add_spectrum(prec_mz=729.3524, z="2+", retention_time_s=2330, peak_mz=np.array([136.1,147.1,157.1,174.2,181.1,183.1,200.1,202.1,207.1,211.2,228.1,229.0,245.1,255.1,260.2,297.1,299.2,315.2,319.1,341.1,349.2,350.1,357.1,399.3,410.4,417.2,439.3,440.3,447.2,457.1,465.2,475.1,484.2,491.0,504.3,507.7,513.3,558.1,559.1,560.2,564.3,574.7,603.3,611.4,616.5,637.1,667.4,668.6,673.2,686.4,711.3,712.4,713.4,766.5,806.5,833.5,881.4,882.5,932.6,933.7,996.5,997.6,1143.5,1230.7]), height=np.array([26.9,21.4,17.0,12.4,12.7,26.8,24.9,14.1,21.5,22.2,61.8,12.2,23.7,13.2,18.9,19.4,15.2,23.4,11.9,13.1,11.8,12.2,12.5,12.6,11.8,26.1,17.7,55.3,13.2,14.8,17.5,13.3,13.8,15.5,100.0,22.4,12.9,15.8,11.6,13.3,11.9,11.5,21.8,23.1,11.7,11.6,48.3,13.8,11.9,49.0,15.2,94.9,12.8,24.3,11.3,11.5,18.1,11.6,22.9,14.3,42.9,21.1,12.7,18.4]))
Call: LNSFDDVYPM(+15.99)LK (confident, 99%)
Formula: C66H100N14O21S
Mass error: -0.4 ppm
Explained intensity: 37%
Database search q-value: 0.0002
Measured neutral mass: 1456.690 Da
Residues whose order the peaks leave open: L1-N2, P9-M10
Interpreted peaks:
y_1: 147.1
y_2: 260.2
y_4: 504.3
y_5: 667.4
y_6: 766.5
y_7: 881.4
y_8: 996.5
y_9: 1143.5
y_10: 1230.7
b_2: 228.1
b_3: 315.2
b_2-NH3: 211.2
b_3-H2O: 297.1
b_5-NH3: 560.2
Imm-Y: 136.1
y_5 isotope: 668.6
y_7 isotope: 882.5
y_8 isotope: 997.6

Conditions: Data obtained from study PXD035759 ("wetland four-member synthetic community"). Sample details: organism: Ruminiclostridium cellulolyticum + Desulfovibrio vulgaris + Methanospirillum hungatei + Methanosaeta concilii; strain: H10 + Hildenborough + JF-1 + GP6; material: cells (quad-culture cell pellet); medium: modified VM medium with 10 g/L cellulose. The sample was digested using trypsin. The instrument in this experiment was LTQ Orbitrap Elite; ions were fragmented by HCD. Low-resolution MS/MS; allow 0.5 m/z on fragment masses.